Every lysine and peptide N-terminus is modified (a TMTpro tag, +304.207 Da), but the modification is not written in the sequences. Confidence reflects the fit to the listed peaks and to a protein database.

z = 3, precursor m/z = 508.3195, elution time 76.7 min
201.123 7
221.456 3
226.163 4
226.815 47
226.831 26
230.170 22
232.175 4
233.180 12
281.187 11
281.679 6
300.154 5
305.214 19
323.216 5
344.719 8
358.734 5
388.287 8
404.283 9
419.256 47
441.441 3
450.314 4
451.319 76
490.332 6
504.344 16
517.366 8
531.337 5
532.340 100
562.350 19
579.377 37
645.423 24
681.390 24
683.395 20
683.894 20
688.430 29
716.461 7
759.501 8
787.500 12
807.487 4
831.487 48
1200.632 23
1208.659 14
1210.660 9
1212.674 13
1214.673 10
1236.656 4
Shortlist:
1) NILADLQK: 99%
Elemental formula: C56[13C]14H121N13[15N]4O19
Theoretical neutral mass: 1521.9376 Da
Precursor error: -0.6 ppm
Bonds covered: 7 of 7
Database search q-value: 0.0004
Protein: Putative Lysophospholipase (Bd1415, Q6MN47)
Protein positions: 203-210
Fragment ions: y1^2+ (226.163) | y2-17^2+ (281.679) | internal-LAD (300.154) | intact tag (305.214) | b1 (419.256) | y1 (451.319) | a2 (504.344) | b2 (532.340) | y2-17 (562.350) | y2 (579.377) | b3 (645.423) | b4 (716.461) | y4 (807.487) | b5 (831.487)

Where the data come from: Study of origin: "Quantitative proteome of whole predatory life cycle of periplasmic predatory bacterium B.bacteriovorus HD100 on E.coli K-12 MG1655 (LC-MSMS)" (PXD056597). Taxonomy: Bdellovibrio bacteriovorus HD100. For digestion, trypsin was used. The instrument used was Orbitrap Fusion Lumos.